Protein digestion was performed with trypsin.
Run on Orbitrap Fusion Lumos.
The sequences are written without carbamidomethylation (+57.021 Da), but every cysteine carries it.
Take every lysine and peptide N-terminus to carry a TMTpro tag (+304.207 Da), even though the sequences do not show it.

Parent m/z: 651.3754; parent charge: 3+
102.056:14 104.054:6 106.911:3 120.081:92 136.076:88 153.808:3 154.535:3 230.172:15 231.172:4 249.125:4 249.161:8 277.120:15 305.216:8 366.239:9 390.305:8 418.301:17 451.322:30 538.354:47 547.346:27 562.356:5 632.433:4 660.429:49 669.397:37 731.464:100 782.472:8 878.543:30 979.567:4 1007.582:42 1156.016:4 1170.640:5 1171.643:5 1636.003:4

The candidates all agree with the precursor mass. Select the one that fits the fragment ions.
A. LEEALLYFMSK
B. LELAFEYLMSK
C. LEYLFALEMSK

Choice B (LELAFEYLMSK).

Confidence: confident
What each peak is: imm. E at 102.06, imm. M at 104.05, imm. F at 120.08, imm. Y at 136.08, FE-28 internal at 249.13, FE internal at 277.12, cleaved tag at 305.22, a1 at 390.31, b1 at 418.30, y1 at 451.32, y2 at 538.35, b2 at 547.35, a3 at 632.43, b3 at 660.43, y3 at 669.40, b4 at 731.46, y4 at 782.47, b5 at 878.54, b6 at 1007.58, b7 at 1170.64, b7 isotope at 1171.64